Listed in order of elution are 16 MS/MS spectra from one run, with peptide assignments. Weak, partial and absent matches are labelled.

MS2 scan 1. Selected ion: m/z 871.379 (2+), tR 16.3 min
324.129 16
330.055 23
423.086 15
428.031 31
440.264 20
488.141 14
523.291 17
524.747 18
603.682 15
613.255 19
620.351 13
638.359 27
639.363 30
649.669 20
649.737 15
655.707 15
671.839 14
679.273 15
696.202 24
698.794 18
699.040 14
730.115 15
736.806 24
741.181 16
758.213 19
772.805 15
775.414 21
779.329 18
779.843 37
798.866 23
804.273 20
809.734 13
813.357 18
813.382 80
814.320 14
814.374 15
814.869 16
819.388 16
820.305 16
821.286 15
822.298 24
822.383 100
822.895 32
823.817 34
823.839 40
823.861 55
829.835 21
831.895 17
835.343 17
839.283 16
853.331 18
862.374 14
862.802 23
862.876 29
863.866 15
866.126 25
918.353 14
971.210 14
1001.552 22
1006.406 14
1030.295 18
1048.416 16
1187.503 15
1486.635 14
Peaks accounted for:
- 440.264: y4
- 638.359: y6 +PT
- 775.414: y7 +H
- 779.329: y14^2+
- 839.283: b8
- 523.291: y5-18
- 620.351: y6-18
- 821.286: b8-18
- 1006.406: b10-98
- 822.383: parent-98^2+
- 862.374: parent-18^2+
- 862.876: parent-17^2+
Match: SPSSESS(ph)PQHPTPPAR (confidence 25%); alternatively S(ph)PSSESSPQHPTPPAR (confidence 15%); alternatively SPSSES(ph)SPQHPTPPAR (confidence 10%); alternatively none of these (confidence 50%)
The peaks do not settle the modification site.

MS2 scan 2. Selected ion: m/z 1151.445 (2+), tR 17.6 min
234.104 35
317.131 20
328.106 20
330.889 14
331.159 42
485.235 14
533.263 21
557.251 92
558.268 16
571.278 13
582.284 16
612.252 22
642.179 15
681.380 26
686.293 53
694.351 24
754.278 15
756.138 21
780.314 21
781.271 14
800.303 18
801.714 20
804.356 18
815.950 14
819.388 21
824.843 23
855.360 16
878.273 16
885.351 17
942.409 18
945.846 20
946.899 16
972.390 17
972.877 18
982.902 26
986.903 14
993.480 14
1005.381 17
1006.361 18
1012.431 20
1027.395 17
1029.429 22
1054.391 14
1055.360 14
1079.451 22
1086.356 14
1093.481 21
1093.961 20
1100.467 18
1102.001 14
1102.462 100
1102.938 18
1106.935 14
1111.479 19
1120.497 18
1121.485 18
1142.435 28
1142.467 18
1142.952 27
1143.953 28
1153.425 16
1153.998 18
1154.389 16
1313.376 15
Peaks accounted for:
- 234.104: y2 +SQ
- 331.159: y3 +P
- 557.251: y5 +PE
- 686.293: y6 +E
- 317.131: b2 +RC(cam)
- 485.235: b4 +PA
- 582.284: b5 +P
- 855.360: b8 +GDT
- 1120.497: b10 +QH
- 800.303: b14-17^2+
- 1029.429: b19-98^2+
- 1102.462: parent-98^2+
- 1142.467: parent-18^2+
- 1142.952: parent-17^2+
Match: RC(cam)PAPGDTQHS(ph)EEAEPEPSQ (confidence 60%); alternatively none of these (confidence 40%)

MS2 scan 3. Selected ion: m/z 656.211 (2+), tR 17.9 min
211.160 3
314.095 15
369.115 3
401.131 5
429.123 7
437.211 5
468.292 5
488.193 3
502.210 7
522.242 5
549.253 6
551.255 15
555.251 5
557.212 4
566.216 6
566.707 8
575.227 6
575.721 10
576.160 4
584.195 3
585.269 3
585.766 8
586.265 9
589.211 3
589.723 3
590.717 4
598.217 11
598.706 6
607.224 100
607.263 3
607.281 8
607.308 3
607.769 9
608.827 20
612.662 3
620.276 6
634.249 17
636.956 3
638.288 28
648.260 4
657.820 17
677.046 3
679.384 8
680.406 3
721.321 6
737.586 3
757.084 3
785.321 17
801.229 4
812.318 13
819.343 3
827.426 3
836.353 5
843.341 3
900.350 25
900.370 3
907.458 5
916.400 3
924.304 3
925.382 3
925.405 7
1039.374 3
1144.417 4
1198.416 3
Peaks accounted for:
- 437.211: y3 +FDR
- 551.255: y4 +N
- 638.288: y5 +S
- 785.321: y6 +M(ox)
- 900.350: y7 +D
- 1144.417: y9 +DE
- 620.276: y5-18
- 721.321: y6-64
- 836.353: y7-64
- 314.095: b3-98
- 429.123: b4-98
- 576.160: b5-98
- 924.304: b8-98
- 607.224: parent-98^2+
Match: S(ph)DEDM(ox)SNFDR (confidence 99%)
PTMs: phosphorylation on S1 and oxidation on M5
Species: Homo sapiens
Order taken from the database: D2-E3, F8-R10

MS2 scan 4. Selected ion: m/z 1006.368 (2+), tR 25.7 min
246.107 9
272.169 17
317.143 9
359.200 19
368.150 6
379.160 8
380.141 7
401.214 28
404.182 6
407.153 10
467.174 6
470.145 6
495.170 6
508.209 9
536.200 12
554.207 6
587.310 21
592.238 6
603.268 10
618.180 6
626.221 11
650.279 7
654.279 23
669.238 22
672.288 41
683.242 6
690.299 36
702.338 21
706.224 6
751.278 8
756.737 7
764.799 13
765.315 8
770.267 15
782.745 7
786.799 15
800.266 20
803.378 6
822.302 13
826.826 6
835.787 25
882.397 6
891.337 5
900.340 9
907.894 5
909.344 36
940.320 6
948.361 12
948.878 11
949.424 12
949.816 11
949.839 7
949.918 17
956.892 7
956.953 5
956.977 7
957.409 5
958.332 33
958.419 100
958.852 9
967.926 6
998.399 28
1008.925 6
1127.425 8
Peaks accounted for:
- 401.214: y3 +PER
- 603.268: y5 +SD
- 690.299: y6 +S
- 803.378: y7 +I
- 554.207: b5
- 669.238: b6 +D
- 672.288: y6-18
- 826.826: y14-98^2+
- 407.153: b4-18
- 536.200: b5-18
- 380.141: int. SYE
- 467.174: int. SSYE
- 495.170: int. SYED
Match: SSSYEDS(ph)EEDISSDPER (confidence 35%); alternatively SSSYEDSEEDIS(ph)SDPER (confidence 30%); alternatively SSSYEDSEEDISS(ph)DPER (confidence 20%)
The peaks do not settle the modification site.
Species: Homo sapiens

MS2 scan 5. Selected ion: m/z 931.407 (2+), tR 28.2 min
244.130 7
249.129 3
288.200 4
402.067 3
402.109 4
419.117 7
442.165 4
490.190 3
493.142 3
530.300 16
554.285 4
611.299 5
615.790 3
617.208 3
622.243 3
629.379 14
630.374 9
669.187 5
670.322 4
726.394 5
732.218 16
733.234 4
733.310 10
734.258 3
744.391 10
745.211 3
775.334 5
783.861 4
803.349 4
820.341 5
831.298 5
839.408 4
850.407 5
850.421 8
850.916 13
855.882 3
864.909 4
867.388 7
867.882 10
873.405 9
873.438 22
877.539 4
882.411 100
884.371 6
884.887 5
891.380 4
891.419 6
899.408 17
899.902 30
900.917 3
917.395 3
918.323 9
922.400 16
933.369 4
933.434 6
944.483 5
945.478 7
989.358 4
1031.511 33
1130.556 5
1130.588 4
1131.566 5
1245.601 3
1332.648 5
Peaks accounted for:
- 288.200: y2 +LR
- 530.300: y4 +QN
- 629.379: y5 +V
- 744.391: y6 +D
- 873.438: y7 +E
- 944.483: y8 +A
- 1031.511: y9 +S
- 1130.588: y10 +V
- 1245.601: y11 +D
- 1332.648: y12 +S
- 617.208: b5
- 732.218: b6 +D
- 831.298: b7 +V
- 918.323: b8 +S
- 989.358: b9 +A
- 726.394: y6-18
- 733.310: b7-98
- 820.341: b8-98
- 891.380: b9-98
- 882.411: parent-98^2+
- 922.400: parent-18^2+
Match: SKS(ph)M(ox)SDVSAEDVQNLR (confidence 45%); alternatively S(ph)KSM(ox)SDVSAEDVQNLR (confidence 45%); alternatively SKSM(ox)S(ph)DVSAEDVQNLR (confidence 5%)
The peaks do not settle the modification site.
Species: Homo sapiens

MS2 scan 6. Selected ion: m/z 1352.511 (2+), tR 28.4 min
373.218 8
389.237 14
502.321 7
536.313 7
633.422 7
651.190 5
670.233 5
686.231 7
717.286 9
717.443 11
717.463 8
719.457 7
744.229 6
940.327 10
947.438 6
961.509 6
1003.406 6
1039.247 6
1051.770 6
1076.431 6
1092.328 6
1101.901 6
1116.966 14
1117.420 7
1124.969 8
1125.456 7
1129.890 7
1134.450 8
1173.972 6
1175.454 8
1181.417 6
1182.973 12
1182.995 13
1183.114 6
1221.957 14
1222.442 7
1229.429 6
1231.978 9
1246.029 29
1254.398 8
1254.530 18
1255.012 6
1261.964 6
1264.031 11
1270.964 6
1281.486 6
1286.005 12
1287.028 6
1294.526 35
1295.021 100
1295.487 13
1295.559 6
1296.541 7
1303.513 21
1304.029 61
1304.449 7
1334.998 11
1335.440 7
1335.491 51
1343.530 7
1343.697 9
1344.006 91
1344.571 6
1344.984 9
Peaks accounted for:
- 389.237: y3 +ELK
- 502.321: y4 +I
- 717.443: y6 +SK
- 961.509: y8 +ED
- 1221.957: y20-18^2+
- 1222.442: y20-17^2+
- 1270.964: b21-17^2+
- 1303.513: parent-98^2+
- 1343.530: parent-18^2+
- 1344.006: parent-17^2+
Match: QN(deam)GS(ph)NDS(ph)DRYSDNEEDSKIELK (confidence 15%); alternatively QNGSNDSDRY(ph)S(ph)DNEEDSKIELK via the M+1 peak (confidence 10%); alternatively QNGSNDS(ph)DRYS(ph)DNEEDSKIELK via the M+1 peak (confidence 10%); alternatively QNGS(ph)NDS(ph)DRYSDNEEDSKIELK via the M+1 peak (confidence 5%); alternatively none of these (confidence 60%)

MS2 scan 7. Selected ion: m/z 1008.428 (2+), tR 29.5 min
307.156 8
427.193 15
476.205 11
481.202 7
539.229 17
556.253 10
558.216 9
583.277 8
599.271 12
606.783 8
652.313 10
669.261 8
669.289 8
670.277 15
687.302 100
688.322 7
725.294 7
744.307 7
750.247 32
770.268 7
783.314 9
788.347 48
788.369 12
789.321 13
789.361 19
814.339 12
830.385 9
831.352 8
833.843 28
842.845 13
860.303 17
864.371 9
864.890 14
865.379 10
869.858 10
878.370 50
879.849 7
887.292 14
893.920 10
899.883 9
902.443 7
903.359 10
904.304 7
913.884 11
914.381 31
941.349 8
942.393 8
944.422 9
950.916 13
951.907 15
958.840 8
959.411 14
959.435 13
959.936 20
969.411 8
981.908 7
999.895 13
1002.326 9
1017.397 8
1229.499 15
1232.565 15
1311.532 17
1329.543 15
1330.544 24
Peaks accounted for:
- 476.205: y6
- 687.302: y8 +PN
- 788.347: y9 +T
- 750.247: b7
- 887.292: b8 +H
- 558.216: b10^2+ +LD
- 1329.543: b12 +IT
- 814.339: b15^2+ +PNS
- 842.845: b16^2+ +G
- 878.370: b17^2+ +A
- 913.884: b18^2+ +A
- 942.393: b19^2+ +G
- 669.289: y8-18
- 670.277: y8-17
- 789.321: b8-98
- 1311.532: b12-18
- 833.843: b16-18^2+
- 869.858: b17-17^2+
- 864.890: b18-98^2+
- 959.435: parent-98^2+
- 999.895: parent-17^2+
- 427.193: int. PNSGA
- 959.936: parent-98^2+ isotope
- 1330.544: b12 isotope
Match: SHTS(ph)EGAHLDITPNSGAAGN (confidence 60%); alternatively SHT(ph)SEGAHLDITPNSGAAGN (confidence 25%); alternatively S(ph)HTSEGAHLDITPNSGAAGN (confidence 10%)
The peaks do not settle the modification site.
Species: Homo sapiens

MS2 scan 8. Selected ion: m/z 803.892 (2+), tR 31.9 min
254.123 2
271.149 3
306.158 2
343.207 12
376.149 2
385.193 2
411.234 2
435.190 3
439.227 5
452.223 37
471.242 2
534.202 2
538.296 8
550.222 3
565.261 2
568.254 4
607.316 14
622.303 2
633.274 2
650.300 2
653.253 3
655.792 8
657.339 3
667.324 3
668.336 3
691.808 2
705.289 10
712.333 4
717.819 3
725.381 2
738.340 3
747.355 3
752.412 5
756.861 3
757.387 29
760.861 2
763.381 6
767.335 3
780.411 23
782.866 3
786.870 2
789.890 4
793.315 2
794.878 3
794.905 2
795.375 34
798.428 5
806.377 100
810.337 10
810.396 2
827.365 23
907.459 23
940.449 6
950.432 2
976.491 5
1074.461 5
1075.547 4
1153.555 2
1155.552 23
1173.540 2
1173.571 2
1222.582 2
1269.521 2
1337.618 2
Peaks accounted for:
- 452.223: y3 +YNR
- 827.365: y6 +PYD
- 940.449: y7 +I
- 1153.555: y9 +NV
- 1222.582: y10 +S(-h2o)
- 271.149: b2 +NR
- 385.193: b3 +N
- 568.254: b5 +S(-h2o)N
- 667.324: b6 +V
- 780.411: b7 +I
- 1155.552: b10 +PYD
- 550.222: y4-17
- 810.337: y6-17
- 254.123: b2-17
- 650.300: b6-17
- 763.381: b7-17
- 752.412: a7
- 794.878: parent-18^2+
- 795.375: parent-17^2+
- 376.149: int. PYD
- 653.253: int. PYDYN
Match: NRNS(-h2o)NVIPYDYNR (confidence 90%)
PTMs: dehydration on S4
Species: Homo sapiens
Order taken from the database: N1-R2, P8-D10, Y11-R13

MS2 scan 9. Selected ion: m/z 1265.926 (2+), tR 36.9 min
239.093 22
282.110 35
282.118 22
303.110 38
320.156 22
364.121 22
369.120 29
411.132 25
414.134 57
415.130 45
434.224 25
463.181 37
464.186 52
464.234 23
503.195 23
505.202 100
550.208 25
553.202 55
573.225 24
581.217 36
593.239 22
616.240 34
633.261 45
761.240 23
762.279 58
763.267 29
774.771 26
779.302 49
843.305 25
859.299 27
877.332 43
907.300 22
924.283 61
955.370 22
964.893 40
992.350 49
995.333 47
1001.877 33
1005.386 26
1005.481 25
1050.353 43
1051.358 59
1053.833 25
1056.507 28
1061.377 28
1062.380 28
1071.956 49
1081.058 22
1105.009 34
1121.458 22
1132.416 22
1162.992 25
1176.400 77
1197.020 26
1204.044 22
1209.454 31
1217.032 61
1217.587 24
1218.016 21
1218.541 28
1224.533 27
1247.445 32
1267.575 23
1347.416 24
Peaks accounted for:
- 505.202: y4
- 633.261: y5 +Q
- 877.332: y7 +ED
- 992.350: y8 +D
- 1050.353: y17^2+
- 616.240: b6
- 779.302: b7 +Y
- 1061.377: y9-98
- 1176.400: y10-98
- 1247.445: y11-98
- 415.130: b4-17
- 762.279: b7-17
- 303.110: int. GMN
- 463.181: int. PSYD
- 1062.380: y9-98 isotope
Match: EGMNPSYDEYADS(ph)DEDQHDAY (confidence 85%); alternatively none of these (confidence 15%)
PTMs: phosphorylation on S13
Species: Homo sapiens
Order taken from the database: E1-N4, P5-S6, D8-S13, E15-D16, H18-Y21

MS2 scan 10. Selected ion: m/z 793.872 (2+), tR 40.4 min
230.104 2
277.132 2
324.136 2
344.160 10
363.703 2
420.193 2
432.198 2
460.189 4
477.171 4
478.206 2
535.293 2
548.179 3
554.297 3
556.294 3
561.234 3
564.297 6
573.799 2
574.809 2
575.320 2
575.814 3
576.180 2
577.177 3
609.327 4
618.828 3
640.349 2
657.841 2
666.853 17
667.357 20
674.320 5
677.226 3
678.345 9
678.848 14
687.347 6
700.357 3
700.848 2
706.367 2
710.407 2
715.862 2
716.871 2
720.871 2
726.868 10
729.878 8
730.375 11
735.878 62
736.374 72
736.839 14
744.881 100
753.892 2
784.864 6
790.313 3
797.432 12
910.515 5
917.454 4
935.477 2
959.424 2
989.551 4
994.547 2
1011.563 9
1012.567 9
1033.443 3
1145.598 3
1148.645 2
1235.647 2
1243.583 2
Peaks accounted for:
- 344.160: y3 +PMP
- 554.297: y5 +PI
- 710.407: y6 +R
- 797.432: y7 +S
- 910.515: y8 +I
- 1011.563: y9 +T
- 574.809: y10^2+ +H
- 1235.647: y11 +S
- 666.853: y12^2+ +P
- 576.180: b5
- 677.226: b6 +T
- 790.313: b7 +I
- 1033.443: b9 +SR
- 1243.583: b11 +PI
- 994.547: y9-17
- 609.327: y11-18^2+
- 657.841: y12-18^2+
- 478.206: b5-98
- 935.477: b9-98
- 1145.598: b11-98
- 687.347: b13-98^2+
- 744.881: parent-98^2+
- 784.864: parent-18^2+
- 667.357: y12^2+ isotope
- 1012.567: y9 isotope
Match: SS(ph)PSHTISRPIPMP (confidence 65%); alternatively S(ph)SPSHTISRPIPMP (confidence 30%)
The peaks do not settle the modification site.
Species: Homo sapiens

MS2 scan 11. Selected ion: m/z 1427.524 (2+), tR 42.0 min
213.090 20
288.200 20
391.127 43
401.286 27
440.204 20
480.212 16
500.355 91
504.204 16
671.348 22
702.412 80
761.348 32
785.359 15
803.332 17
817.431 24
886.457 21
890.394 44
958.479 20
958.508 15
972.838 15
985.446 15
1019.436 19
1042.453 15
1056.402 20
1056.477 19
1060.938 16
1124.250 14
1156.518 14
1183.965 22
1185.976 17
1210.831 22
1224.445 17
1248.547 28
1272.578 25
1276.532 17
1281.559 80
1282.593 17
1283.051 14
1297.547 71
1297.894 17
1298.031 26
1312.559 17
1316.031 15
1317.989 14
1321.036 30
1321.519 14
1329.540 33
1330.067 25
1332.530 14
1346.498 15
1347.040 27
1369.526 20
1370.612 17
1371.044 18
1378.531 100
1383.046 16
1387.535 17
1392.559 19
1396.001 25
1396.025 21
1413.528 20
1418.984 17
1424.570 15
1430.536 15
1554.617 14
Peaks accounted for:
- 288.200: y2 +IR
- 401.286: y3 +L
- 500.355: y4 +V
- 702.412: y6 +SD
- 817.431: y7 +D
- 1156.518: y10 +TAS(ph)
- 391.127: b3 +M(ox)EN
- 504.204: b4 +L
- 761.348: b6 +KE
- 890.394: b7 +E
- 1019.436: b8 +E
- 886.457: y8-98
- 1392.559: y12-98
- 1346.498: b11-18
- 1378.531: parent-98^2+
- 1418.984: parent-17^2+
Match: M(ox)ENLKEEEDDDS(ph)S(ph)TAS(ph)DSDVLIR (confidence 85%); alternatively none of these (confidence 15%)
PTMs: oxidation on M1, phosphorylation on S12, phosphorylation on S13 and phosphorylation on S16
Species: Homo sapiens
Order taken from the database: M1-N3, K5-E6, D9-S13, T14-S16, S18-D19, I22-R23

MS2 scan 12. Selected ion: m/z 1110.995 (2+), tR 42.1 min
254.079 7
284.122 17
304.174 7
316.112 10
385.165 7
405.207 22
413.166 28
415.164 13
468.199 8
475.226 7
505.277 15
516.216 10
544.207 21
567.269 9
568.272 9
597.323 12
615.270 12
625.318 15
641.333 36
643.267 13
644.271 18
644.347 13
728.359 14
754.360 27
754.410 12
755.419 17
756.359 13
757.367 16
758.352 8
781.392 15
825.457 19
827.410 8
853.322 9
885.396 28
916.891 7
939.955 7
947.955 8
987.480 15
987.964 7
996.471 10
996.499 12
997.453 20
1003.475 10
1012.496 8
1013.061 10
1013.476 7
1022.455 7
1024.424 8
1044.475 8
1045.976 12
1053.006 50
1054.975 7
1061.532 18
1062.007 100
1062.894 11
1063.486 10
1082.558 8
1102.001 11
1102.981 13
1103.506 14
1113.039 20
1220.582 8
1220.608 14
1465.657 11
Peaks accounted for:
- 405.207: y3 +TER
- 641.333: y5 +HV
- 754.410: y6 +L
- 825.457: y7 +A
- 1082.558: y9 +QE
- 415.164: b4
- 544.207: b5 +E
- 643.267: b6 +V
- 756.359: b7 +L
- 885.396: b8 +E
- 947.955: y17-98^2+
- 996.499: y18-98^2+
- 728.359: a7
- 1062.007: parent-98^2+
- 1102.001: parent-18^2+
- 284.122: int. PGE
- 316.112: int. GEE
- 413.166: int. PGEE
- 625.318: int. PGEEVL
Match: MPGEEVLESS(ph)QEALHVTER (confidence 60%); alternatively MPGEEVLES(ph)SQEALHVTER (confidence 40%)
The peaks do not settle the modification site.
Species: Homo sapiens

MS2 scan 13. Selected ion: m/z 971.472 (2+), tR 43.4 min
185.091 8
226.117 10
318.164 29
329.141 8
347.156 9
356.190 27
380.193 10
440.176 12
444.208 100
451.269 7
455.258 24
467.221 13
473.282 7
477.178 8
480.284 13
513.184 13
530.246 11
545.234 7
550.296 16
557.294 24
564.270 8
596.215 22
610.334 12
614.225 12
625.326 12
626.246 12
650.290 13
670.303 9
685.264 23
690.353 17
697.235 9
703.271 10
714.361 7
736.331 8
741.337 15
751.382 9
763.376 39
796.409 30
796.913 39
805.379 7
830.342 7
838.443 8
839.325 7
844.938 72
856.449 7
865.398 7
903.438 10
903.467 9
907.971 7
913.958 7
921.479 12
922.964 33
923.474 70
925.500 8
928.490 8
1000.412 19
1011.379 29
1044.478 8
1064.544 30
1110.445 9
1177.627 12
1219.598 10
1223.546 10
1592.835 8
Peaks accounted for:
- 347.156: y4
- 444.208: y5 +P
- 557.294: y6 +L
- 923.474: y10
- 356.190: b3 +VQQ
- 455.258: b4 +V
- 838.443: b8
- 329.141: y4-18
- 921.479: b9-98
- 480.284: int. PPATL
Match: VQQVPNATT(ph)PPATLPSSGP (confidence 85%); alternatively none of these (confidence 15%)
PTMs: phosphorylation on T9
Species: Homo sapiens
Order taken from the database: V1-Q3, P5-T8, P10-T13, S16-P19

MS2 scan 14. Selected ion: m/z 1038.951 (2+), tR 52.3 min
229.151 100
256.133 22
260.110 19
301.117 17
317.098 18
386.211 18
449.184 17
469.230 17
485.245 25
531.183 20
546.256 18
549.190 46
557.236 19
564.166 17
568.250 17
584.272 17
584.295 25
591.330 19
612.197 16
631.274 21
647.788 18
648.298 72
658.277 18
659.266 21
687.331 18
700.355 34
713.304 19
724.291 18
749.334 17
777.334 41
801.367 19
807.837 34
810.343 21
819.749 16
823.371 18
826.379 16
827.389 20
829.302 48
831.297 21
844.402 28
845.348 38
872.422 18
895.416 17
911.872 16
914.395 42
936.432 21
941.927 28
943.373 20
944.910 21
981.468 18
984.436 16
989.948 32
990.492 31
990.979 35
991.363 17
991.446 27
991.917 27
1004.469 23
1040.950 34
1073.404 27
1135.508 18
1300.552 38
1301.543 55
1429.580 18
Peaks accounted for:
- 229.151: y2 +PI
- 648.298: y6
- 777.334: y7 +E
- 1004.469: y9 +NL
- 1135.508: y10 +M
- 829.302: b7
- 1073.404: b9 +LM
- 1300.552: b11 +NL
- 1429.580: b12 +E
- 807.837: b14^2+ +QG
- 631.274: y6-17
- 872.422: y8-18
- 386.211: b4-98
- 844.402: b8-98
- 989.948: parent-98^2+
Match: SKTS(ph)TEDLMNLEQGM(ox)SPI (confidence 30%); alternatively SKTST(ph)EDLMNLEQGM(ox)SPI (confidence 15%); alternatively S(ph)KTSTEDLMNLEQGM(ox)SPI (confidence 10%); alternatively SKT(ph)STEDLMNLEQGM(ox)SPI (confidence 5%); alternatively none of these (confidence 40%)
The peaks do not settle the modification site.

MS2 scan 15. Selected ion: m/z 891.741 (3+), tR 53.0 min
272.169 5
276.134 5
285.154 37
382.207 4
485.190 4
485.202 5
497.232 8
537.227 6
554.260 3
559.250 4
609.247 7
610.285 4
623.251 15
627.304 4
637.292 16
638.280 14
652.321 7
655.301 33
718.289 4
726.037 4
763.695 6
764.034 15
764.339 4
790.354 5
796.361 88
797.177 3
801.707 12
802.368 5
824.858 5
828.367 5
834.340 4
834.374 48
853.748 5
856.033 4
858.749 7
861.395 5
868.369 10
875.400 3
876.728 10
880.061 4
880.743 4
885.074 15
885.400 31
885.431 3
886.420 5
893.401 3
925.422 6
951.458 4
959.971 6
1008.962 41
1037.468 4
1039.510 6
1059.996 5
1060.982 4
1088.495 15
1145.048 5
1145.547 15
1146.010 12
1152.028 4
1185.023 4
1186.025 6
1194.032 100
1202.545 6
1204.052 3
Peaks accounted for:
- 272.169: y2 +PR
- 623.251: y5 +PSS(ph)
- 824.858: y15^2+
- 868.369: y16^2+ +S
- 1008.962: y19^2+ +PAL
- 1194.032: y23^2+
- 796.361: y23^3+
- 834.374: y24^3+ +N
- 285.154: b3 +GLN
- 382.207: b4 +P
- 497.232: b5 +D
- 554.260: b6 +G
- 655.301: b7 +T
- 959.971: y19-98^2+
- 1145.048: y23-98^2+
- 1185.023: y23-18^2+
- 537.227: b6-17
- 637.292: b7-18
- 638.280: b7-17
- 627.304: a7
- 885.074: parent-18^3+
- 885.400: parent-17^3+
- 1145.547: y23-98^2+ isotope
Match: GLNPDGTPALSTLGGFS(ph)PASKPSS(ph)PR via the M+2 peak (confidence 55%); alternatively GLNPDGTPALSTLGGFSPAS(ph)KPSS(ph)PR via the M+2 peak (confidence 15%); alternatively GLNPDGTPALSTLGGFS(ph)PASKPS(ph)SPR via the M+2 peak (confidence 10%); alternatively none of these (confidence 20%)
The peaks do not settle the modification site.

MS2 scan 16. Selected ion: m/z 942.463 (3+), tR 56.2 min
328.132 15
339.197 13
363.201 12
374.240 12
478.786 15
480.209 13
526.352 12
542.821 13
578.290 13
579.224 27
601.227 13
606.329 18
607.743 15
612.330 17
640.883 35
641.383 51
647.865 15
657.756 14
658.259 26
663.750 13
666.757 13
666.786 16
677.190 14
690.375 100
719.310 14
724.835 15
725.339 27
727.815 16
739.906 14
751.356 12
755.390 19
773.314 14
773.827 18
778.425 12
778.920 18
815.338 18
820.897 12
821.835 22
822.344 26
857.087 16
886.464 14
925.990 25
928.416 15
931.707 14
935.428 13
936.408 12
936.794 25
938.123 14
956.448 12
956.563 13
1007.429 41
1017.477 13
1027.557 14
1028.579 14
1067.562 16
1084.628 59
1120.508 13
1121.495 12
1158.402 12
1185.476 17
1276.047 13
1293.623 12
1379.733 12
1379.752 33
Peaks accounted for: nothing assigned
Match: none found

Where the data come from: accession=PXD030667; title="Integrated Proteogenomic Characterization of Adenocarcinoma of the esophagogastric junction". The sample is from Homo sapiens. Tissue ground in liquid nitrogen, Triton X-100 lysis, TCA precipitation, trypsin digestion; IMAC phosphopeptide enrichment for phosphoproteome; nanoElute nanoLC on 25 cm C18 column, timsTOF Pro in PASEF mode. The digestion used trypsin.